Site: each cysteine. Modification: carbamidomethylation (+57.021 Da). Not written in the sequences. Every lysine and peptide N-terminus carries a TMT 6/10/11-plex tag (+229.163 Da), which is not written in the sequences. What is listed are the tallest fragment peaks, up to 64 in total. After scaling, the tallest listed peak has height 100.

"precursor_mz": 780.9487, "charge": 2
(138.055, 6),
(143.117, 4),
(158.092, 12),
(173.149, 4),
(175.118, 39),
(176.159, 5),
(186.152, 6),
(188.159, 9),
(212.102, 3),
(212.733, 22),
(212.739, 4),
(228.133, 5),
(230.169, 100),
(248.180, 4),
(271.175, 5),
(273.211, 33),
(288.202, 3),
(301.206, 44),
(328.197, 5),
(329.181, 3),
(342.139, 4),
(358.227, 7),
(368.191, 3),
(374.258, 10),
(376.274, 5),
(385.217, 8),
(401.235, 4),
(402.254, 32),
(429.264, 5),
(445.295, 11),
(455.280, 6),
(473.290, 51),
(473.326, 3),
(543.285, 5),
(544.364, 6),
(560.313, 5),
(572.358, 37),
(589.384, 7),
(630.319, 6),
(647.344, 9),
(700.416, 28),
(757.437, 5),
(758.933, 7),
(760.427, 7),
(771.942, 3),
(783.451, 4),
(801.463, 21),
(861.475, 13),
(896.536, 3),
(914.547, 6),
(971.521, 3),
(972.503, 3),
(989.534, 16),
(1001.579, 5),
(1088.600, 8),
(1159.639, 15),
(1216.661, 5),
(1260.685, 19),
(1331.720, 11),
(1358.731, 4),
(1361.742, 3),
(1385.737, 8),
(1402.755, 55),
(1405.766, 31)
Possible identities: unknown

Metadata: Seasonal, sex-specific whole-body proteome dynamics of the winter-reproducing Lake Baikal amphipod Eulimnogammarus verrucosus were studied in field-collected adults sampled in September, November, December, January and June. Animals were multiplexed with TMT 10-plex labelling. Sample conditions: organism: Eulimnogammarus verrucosus; material: whole body; setting: lake littoral, field collected. Cleaved with trypsin. MS instrument: Q Exactive HF. Where isotope peaks gave a fragment's charge, it was converted to its singly charged m/z.